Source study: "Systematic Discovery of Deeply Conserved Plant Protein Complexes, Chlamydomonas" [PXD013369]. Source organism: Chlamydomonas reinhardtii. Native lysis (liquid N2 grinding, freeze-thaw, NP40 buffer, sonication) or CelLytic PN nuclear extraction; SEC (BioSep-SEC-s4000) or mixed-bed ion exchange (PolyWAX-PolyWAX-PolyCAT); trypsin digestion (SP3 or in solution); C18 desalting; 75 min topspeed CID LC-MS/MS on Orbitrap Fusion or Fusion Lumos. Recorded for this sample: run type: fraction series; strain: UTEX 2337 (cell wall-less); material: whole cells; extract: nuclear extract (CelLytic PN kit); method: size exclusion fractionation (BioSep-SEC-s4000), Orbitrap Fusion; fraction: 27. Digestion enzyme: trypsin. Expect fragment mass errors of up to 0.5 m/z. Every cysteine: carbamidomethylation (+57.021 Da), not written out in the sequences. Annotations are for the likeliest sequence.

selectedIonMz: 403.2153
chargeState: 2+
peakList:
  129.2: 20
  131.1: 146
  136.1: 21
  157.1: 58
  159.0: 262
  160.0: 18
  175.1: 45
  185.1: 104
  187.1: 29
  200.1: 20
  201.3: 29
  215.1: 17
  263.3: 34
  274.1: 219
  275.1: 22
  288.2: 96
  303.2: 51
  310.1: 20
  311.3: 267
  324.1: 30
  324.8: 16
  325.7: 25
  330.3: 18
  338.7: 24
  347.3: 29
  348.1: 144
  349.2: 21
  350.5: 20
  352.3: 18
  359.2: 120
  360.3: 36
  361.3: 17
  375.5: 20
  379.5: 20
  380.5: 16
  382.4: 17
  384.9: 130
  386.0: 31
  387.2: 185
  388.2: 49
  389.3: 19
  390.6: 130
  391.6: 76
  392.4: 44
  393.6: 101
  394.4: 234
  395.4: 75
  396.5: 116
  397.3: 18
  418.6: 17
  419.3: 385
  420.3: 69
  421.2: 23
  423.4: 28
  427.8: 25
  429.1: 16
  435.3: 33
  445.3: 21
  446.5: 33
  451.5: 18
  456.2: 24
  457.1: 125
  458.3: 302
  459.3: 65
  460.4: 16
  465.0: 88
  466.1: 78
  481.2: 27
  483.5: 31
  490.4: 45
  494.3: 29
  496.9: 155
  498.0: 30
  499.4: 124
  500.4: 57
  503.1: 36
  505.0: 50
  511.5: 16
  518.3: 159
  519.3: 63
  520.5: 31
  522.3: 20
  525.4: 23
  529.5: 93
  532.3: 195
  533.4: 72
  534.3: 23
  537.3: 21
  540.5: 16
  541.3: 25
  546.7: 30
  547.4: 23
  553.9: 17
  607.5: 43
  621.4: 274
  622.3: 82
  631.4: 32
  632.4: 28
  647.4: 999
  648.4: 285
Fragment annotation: 175.1 y(1) | 288.2 y(2) | 419.3 y(3) | 532.3 y(4) | 647.4 y(5) | 159.0 b(2) | 274.1 b(3) | 387.2 b(4) | 518.3 b(5) | 631.4 b(6) | 157.1 y(1)-H2O | 131.1 a(2) | 359.2 a(4) | 394.4 precursor-H2O 2+ | 388.2 b(4) 13C | 420.3 y(3) 13C | 519.3 b(5) 13C | 533.4 y(4) 13C | 648.4 y(5) 13C
Suggested sequence: SADIMLR
Estimated probability: 0.99
PTMs: none; Theoretical neutral mass: 804.4164 Da; Error: -0.4 ppm; Matched intensity: 47%; Backbone bonds with an ion: 5 of 6; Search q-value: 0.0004; Organism: Chlamydomonas reinhardtii